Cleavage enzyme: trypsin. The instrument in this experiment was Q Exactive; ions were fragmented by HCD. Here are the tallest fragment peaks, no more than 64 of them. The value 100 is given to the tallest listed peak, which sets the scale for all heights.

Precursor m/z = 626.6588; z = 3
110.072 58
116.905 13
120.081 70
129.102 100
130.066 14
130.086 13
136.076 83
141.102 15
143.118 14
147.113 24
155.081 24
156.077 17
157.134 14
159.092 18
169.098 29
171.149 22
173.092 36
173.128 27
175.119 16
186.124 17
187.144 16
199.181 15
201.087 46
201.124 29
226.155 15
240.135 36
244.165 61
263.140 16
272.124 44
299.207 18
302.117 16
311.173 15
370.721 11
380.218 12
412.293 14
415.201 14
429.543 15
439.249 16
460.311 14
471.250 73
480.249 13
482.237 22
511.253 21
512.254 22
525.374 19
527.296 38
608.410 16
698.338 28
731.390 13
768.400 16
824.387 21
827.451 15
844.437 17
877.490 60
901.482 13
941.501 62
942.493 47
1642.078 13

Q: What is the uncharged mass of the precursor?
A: Evaluating 3 × (m/z − 1.00728) gives 1876.955 Da.

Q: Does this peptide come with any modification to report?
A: Yes. Reportable: oxidation on M15.

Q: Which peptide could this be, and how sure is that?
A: AEAAPAAAGGGLPGM(ox)LPWPK - 0.99

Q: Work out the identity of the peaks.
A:
129.102	y1-H2O+
130.086	y1-NH3+
147.113	y1+
159.092	imm(W)
173.092	a2+
201.087	b2+
226.155	y2-H2O+
240.135	internal AAP
244.165	y2+
272.124	b3+
302.117	internal PGM(ox)
311.173	internal AAPA
415.201	internal LPGM(ox)
439.249	y8-CH4SO++
471.250	y8++
511.253	b6+
512.254	internal PGM(ox)LP
527.296	y4+
768.400	y16++
824.387	b11+
844.437	y7+
877.490	y8-CH4SO+
941.501	y8+

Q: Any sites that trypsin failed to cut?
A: No.